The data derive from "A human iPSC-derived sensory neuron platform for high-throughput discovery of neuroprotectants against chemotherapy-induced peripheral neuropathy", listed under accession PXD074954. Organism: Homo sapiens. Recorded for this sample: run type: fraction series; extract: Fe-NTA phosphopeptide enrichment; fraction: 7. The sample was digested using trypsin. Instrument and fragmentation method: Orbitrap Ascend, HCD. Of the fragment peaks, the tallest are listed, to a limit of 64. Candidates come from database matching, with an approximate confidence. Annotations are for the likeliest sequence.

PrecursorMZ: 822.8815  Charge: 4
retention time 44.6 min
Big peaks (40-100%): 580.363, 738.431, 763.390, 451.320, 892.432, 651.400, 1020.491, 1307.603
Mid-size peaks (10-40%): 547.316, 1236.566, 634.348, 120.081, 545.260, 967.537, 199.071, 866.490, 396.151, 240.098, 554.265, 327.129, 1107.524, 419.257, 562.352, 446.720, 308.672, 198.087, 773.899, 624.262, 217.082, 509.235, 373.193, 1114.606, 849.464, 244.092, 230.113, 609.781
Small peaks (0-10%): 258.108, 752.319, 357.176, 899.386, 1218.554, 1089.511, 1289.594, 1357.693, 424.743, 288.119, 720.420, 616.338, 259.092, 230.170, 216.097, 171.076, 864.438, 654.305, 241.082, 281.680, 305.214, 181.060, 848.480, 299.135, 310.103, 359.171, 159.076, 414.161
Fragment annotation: 451.320 [y1 +K[+304.2071]], 580.363 [y2 +E], 651.400 [y3 +A], 738.431 [y4 +S], 866.490 [y5 +Q], 967.537 [y6 +T], 1114.606 [y7 +F], 1357.693 [y9 +DQ], 864.438 [y12^2+ +EQL], 419.257 [b1 +[+304.2071]-N], 547.316 [b2 +Q], 634.348 [b3 +S], 763.390 [b4 +E], 892.432 [b5 +E], 1020.491 [b6 +Q], 1107.524 [b7 +S], 1236.566 [b8 +E], 1307.603 [b9 +A], 562.352 [y2-H2O], 281.680 [y2-H2O^2+], 720.420 [y4-H2O], 848.480 [y5-H2O], 849.464 [y5-NH3], 424.743 [y5-H2O^2+], 616.338 [b3-H2O], 1089.511 [b7-H2O], 1218.554 [b8-H2O], 1289.594 [b9-H2O], 159.076 [internal AS], 198.087 [internal QS-H2O], 199.071 [internal SE-H2O], 216.097 [internal QS], 217.082 [internal SE], 230.113 [internal TQ], 240.098 [internal EQ-H2O], 241.082 [internal EE-H2O], 244.092 [internal DQ], 258.108 [internal EQ], 259.092 [internal EE], 288.119 [internal SEA], 357.176 [internal QLD], 120.081 [F immonium], 305.214 [whole tag]
Match: [+304.2071]-NQSEEQSEASS[+79.9663]EQLDQFTQSAEK[+304.2071] (moderate, 80%) or [+304.2071]-NQSEEQSEAS[+79.9663]SEQLDQFTQSAEK[+304.2071] (very low, 15%)
Protein's organism: Homo sapiens